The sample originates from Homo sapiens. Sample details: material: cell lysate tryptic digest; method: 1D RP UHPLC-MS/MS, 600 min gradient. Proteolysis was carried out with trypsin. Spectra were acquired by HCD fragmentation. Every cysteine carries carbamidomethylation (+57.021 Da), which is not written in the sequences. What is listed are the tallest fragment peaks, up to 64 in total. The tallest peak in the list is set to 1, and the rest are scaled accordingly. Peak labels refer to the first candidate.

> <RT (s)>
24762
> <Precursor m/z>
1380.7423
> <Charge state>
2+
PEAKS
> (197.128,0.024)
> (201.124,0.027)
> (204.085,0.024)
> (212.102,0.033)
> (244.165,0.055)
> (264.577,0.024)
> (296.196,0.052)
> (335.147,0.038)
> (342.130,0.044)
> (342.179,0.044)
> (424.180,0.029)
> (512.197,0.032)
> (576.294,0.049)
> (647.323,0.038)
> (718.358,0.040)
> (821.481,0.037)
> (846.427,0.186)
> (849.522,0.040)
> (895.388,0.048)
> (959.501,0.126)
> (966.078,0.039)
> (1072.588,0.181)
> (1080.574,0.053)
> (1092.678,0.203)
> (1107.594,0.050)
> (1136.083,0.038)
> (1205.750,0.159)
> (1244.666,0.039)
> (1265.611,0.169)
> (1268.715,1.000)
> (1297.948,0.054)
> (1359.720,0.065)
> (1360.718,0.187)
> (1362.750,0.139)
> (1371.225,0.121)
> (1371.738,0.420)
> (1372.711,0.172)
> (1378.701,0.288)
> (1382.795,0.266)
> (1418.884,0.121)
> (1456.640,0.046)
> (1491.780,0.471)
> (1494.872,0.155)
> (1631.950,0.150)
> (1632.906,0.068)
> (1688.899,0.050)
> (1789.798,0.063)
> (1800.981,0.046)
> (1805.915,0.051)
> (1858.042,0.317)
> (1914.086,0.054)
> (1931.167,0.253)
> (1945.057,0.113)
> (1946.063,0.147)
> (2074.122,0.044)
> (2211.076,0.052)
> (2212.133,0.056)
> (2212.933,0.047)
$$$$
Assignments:
335.147 → y_2 +CR
576.294 → y_4 +QL
647.323 → y_5 +A
718.358 → y_6 +A
846.427 → y_7 +Q
959.501 → y_8 +I
1072.588 → y_9 +L
1268.715 → y_11 +PV
1494.872 → y_13 +LL
1631.950 → y_14 +H
1858.042 → y_16 +PE
1945.057 → y_17 +S
1080.574 → y_19(2+) +SQ
1244.666 → y_22(2+) +SLQ
201.124 → b_2 +IS
1265.611 → b_12
1378.701 → b_13 +L
1491.780 → b_14 +L
1800.981 → b_17 +PVL
1914.086 → b_18 +I
1136.083 → y_20-17(2+)
244.165 → a_3
1371.225 → p-18(2+)
1371.738 → p-17(2+)
197.128 → int(PV)
1946.063 → y_17+i
Sequence: ISASLQSQSPEHLLPVLIQAAQLCR isolated at M+1 - 90%
Calculated mass: 2758.4800 Da
Intensity explained: 63%
Bond coverage: 16 of 24
Protein: Signal recognition particle subunit SRP72 (SRP72, O76094)
Organism: Homo sapiens
Neutral mass: 2759.470 Da (M+1 peak)